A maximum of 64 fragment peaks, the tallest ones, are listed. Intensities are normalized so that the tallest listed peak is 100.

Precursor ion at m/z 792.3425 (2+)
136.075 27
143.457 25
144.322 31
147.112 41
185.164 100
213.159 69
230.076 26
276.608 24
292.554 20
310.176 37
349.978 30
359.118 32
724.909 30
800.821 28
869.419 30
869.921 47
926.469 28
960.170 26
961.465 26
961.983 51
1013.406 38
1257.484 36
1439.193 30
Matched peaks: y1 +K (147.112); y2 +Y (310.176); y7 (1013.406); y9 +DE (1257.484); b2 +VL (213.159); a2 (185.164); ND internal (230.076); NDE internal (359.118); imm Y (136.075)
ID: VLNDEC(+57.02)DQNWYK (confidence 0.90)
Calculated mass: 1582.6722 Da
Matched intensity: 49%
Cleavages seen: 5 of 11
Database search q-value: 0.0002
Organism: Sparus aurata
Observed mass: 1582.670 Da
Order taken from the database: V1-L2, D4-E5, C6-W10

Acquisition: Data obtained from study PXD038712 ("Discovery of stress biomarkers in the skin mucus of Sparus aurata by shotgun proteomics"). Sample: Sparus aurata. Sample conditions: material: skin mucus; treatment: hypoxia. Enzymatic digestion was performed using trypsin. MS/MS acquired on Q Exactive.